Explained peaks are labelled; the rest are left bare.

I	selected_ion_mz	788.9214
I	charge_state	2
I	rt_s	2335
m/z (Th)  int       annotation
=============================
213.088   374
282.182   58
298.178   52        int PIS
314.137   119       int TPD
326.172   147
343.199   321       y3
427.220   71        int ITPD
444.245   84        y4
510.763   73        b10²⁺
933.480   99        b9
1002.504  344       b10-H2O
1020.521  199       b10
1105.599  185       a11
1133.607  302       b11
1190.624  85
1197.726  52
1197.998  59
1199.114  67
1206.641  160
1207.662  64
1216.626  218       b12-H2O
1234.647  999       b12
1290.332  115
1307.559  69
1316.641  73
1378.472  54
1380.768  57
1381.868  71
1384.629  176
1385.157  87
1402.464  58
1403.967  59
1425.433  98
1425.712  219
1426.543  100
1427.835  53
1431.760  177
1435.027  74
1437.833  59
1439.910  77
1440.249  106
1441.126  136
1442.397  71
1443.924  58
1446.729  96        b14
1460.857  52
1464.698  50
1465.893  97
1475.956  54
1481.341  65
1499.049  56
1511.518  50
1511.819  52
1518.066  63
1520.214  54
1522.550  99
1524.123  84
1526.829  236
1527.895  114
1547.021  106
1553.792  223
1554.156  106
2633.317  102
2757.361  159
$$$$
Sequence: YRPISSSAASITPDL-[Amidated] (confidence 90%)
Modifications: amidation on the C-terminus; Molecular formula: C69H113N19O23; Calculated mass: 1575.8257 Da; Matched intensity: 39%; Bonds covered: 5 of 14; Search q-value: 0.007; Organism: Caenorhabditis elegans; Neutral mass: 1575.828 Da; Residues the ladder does not order: Y1-A9, P13-D14

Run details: Sample species: Caenorhabditis elegans. Recorded for this sample: material: whole worms (adult hermaphrodites); time: day 2 adult; extract: acidified methanol, hexane delipidated, size-exclusion >700 Da, C18 desalted (endogenous peptides). Peptides analyzed as is, no protease digest. Mass spectrometer: Q Exactive.